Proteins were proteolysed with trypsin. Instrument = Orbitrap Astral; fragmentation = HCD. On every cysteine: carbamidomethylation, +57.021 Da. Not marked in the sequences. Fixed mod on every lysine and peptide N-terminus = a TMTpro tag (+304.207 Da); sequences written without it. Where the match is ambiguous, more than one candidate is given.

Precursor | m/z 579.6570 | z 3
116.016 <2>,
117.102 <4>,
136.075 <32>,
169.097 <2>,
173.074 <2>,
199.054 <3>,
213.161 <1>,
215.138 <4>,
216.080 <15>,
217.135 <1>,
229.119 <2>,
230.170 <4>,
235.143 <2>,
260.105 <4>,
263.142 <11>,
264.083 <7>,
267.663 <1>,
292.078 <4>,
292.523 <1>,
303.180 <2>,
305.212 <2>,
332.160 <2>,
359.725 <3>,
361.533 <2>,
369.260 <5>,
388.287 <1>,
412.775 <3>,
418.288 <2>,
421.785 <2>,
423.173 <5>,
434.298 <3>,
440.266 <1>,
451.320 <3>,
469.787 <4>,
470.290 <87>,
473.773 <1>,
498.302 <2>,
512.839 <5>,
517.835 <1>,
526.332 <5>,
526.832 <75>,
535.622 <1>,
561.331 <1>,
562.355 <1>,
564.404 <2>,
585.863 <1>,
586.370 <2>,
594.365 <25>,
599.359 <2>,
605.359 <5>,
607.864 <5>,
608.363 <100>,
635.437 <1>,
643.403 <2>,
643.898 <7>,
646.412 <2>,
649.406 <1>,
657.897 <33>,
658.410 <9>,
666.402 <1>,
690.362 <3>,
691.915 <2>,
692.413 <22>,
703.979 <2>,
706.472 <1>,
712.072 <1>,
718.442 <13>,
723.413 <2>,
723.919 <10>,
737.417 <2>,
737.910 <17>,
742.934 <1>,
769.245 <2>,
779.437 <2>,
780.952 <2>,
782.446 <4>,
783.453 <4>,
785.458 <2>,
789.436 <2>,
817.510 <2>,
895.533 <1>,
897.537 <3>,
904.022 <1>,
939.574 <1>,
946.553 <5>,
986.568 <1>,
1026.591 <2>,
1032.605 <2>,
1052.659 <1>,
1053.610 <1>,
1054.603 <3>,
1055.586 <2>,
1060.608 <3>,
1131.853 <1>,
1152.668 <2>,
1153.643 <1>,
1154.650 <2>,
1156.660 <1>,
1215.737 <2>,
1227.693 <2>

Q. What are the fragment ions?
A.
136.075  imm. Y
229.119  internal DI
260.105  internal VC
263.142  y(2)
264.083  internal CM-CO
292.078  internal CM
305.212  cleaved tag
369.260  b(1)++
412.775  b(2)++
423.173  y(3)
470.290  b(3)++
526.832  b(4)++
599.359  b(5)-H2O++
608.363  b(5)++
657.897  b(6)++
737.910  b(7)++
939.574  b(3)
1052.659  b(4)

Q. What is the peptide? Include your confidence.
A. KSDIYVCMI
ID confidence: secure